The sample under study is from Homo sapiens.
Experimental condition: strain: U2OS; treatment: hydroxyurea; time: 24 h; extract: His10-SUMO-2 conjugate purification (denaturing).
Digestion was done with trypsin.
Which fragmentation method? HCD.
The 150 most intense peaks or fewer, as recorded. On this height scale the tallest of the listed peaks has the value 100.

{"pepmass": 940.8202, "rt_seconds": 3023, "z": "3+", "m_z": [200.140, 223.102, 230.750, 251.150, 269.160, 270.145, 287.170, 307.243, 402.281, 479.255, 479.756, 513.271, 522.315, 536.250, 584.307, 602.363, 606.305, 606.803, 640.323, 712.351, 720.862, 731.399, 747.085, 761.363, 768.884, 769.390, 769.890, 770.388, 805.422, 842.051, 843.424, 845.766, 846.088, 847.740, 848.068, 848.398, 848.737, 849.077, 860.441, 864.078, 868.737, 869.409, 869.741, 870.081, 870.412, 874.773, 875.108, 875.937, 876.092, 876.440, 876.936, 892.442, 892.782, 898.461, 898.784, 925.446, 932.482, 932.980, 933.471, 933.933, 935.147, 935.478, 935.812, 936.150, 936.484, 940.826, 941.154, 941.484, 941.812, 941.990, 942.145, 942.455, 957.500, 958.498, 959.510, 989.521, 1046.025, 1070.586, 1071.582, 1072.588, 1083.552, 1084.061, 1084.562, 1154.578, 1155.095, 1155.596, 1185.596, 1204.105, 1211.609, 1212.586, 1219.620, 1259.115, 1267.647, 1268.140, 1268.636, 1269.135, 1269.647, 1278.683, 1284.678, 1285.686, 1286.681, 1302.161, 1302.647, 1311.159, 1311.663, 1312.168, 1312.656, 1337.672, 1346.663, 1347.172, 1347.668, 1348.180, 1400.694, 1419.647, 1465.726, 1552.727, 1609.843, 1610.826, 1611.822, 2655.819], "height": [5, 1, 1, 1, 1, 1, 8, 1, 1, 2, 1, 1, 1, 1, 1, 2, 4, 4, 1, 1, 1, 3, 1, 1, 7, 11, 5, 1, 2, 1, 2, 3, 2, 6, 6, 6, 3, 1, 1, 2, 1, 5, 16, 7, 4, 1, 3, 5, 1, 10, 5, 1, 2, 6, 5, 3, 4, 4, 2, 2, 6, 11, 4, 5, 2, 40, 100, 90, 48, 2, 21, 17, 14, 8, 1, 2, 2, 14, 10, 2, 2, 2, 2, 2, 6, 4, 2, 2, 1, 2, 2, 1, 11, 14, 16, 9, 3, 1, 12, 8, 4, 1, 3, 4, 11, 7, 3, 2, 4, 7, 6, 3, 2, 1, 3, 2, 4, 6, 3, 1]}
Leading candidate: KASPEAASTPRDPIDVDLPEEAERVK (99%)
Modified residues: none
Molecular formula: C120H198N34O44
Monoisotopic mass: 2819.4301 Da
Mass error: +3.1 ppm
Matched intensity: 40%
Cleavages seen: 17 of 25
Protein: Protein PML (PML, P29590)
Residues: 401-426
Neutral mass: 2819.439 Da
Residues the ladder does not order: P4-E5, S8-T9, P10-D12, P13-D15, A22-E23, R24-V25
Fragment matches:
200.140 b2
269.160 b3-H2O
270.145 b3-NH3
287.170 b3
402.281 y3
479.255 y8²⁺
479.756 y8²⁺ 13C
513.271 b5
584.307 b6
602.363 y5
606.305 b12²⁺
606.803 b12²⁺ 13C
731.399 y6
768.884 b15²⁺
769.390 b15²⁺ 13C
769.890 b15²⁺ 13C2
770.388 b15²⁺ 13C3
805.422 y14²⁺
843.424 b9
860.441 y7
875.937 b17²⁺
876.440 b17²⁺ 13C
876.936 b17²⁺ 13C2
932.482 b18²⁺
932.980 b18²⁺ 13C
935.147 prec-NH3³⁺
935.478 prec-NH3³⁺ 13C
935.812 prec-NH3³⁺ 13C2
936.150 prec-NH3³⁺ 13C3
957.500 y8
958.498 y8 13C
959.510 y8 13C2
989.521 y17²⁺
1070.586 y9
1071.582 y9 13C
1072.588 y9 13C2
1083.552 y19²⁺
1084.061 y19²⁺ 13C
1084.562 y19²⁺ 13C2
1154.578 y21²⁺
1185.596 y10
1211.609 b12
1259.115 y23-NH3²⁺
1267.647 y23²⁺
1268.140 y23²⁺ 13C
1268.636 y23²⁺ 13C2
1269.135 y23²⁺ 13C3
1284.678 y11
1285.686 y11 13C
1286.681 y11 13C2
1302.161 y24-H2O²⁺
1302.647 y24-NH3²⁺
1311.159 y24²⁺
1311.663 y24²⁺ 13C
1312.168 y24²⁺ 13C2
1337.672 b25²⁺
1346.663 y25²⁺
1347.172 y25²⁺ 13C
1347.668 y25²⁺ 13C2
1348.180 y25²⁺ 13C3
1609.843 y14